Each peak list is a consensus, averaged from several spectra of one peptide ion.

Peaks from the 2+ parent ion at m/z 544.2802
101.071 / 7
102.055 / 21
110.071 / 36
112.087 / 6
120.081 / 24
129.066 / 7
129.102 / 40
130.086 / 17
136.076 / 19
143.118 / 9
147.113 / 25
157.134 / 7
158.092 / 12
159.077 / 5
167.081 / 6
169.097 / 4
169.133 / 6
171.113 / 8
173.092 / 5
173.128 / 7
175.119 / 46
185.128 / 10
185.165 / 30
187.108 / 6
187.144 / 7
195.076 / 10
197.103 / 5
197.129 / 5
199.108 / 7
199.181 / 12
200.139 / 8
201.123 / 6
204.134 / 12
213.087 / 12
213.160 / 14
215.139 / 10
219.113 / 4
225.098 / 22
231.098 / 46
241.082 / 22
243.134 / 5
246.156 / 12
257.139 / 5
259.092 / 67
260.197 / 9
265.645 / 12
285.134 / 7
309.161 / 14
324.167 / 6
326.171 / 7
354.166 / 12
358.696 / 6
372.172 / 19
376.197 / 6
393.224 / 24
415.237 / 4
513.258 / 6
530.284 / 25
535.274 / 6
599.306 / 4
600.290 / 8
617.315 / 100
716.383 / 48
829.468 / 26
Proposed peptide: EELVSHFAR, almost certain, 99%
Elemental formula: C48H74N14O15 | Monoisotopic mass: 1086.5458 Da | Intensity explained: 73% | Bond coverage: 7 of 8
Fragment matches:
| m/z | ion |
|---|---|
| 102.055 | a1 |
| 110.071 | imm(H) |
| 112.087 | imm(R-17) |
| 120.081 | imm(F) |
| 158.092 | y1-17 |
| 169.097 | internal VS-18 |
| 175.119 | y1 |
| 185.165 | internal LV-28 |
| 187.108 | internal VS |
| 197.103 | internal SH-28 |
| 213.160 | internal LV |
| 215.139 | internal EL-28 |
| 219.113 | internal FA |
| 225.098 | internal SH |
| 231.098 | a2 |
| 241.082 | b2-18 |
| 243.134 | internal EL |
| 246.156 | y2 |
| 257.139 | internal HF-28 |
| 259.092 | b2 |
| 265.645 | y4^2 |
| 285.134 | internal HF |
| 309.161 | y5^2 |
| 324.167 | internal VSH |
| 354.166 | b3-18 |
| 358.696 | y6^2 |
| 372.172 | internal SHF |
| 376.197 | y3-17 |
| 393.224 | y3 |
| 415.237 | y7^2 |
| 513.258 | y4-17 |
| 530.284 | y4 |
| 535.274 | parent-18^2 |
| 599.306 | y5-18 |
| 600.290 | y5-17 |
| 617.315 | y5 |
| 716.383 | y6 |
| 829.468 | y7 |

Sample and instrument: Sample organism: Escherichia coli. The method of fragmentation was HCD.